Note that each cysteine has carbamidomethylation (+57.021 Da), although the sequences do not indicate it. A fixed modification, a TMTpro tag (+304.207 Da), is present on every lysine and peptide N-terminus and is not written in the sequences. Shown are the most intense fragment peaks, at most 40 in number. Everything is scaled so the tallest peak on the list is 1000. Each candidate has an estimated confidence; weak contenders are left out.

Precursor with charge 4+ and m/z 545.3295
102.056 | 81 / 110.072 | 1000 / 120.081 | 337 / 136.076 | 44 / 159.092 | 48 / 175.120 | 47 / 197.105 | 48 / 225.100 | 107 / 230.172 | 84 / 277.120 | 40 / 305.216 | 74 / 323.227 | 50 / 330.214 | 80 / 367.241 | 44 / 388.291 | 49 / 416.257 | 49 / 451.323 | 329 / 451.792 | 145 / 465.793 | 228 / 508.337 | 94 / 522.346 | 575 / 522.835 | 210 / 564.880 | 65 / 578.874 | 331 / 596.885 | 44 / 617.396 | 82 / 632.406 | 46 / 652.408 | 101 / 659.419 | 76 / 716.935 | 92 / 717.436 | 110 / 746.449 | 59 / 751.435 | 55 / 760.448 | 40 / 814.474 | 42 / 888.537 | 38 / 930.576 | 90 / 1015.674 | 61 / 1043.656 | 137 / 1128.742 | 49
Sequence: RELAGVLIFESHAK [near certain]
Elemental formula: C87[13C]14H166N22[15N]4O26
Precursor mass error: +3.3 ppm
Taxon: Mus musculus
Measured neutral mass: 2177.289 Da
Annotated peaks:
110.072  imm(H)
120.081  imm(F)
578.874  b8++
451.323  y1
465.793  b6++
1043.656  b7
717.436  b10++ 13C
225.100  SH internal
652.408  b9++
716.935  b10++
930.576  b6
102.056  imm(E)
330.214  y3++
659.419  y3
305.216  whole tag
746.449  y4
751.435  b11-H2O++
416.257  b5++
197.105  SH-CO internal
814.474  b5-NH3
277.120  FE internal
760.448  b11++

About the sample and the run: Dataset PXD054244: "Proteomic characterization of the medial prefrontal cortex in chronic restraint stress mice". Species sampled: Mus musculus. The sample: material: medial prefrontal cortex. For digestion, trypsin was used. Note that the instrument was Orbitrap Fusion Lumos.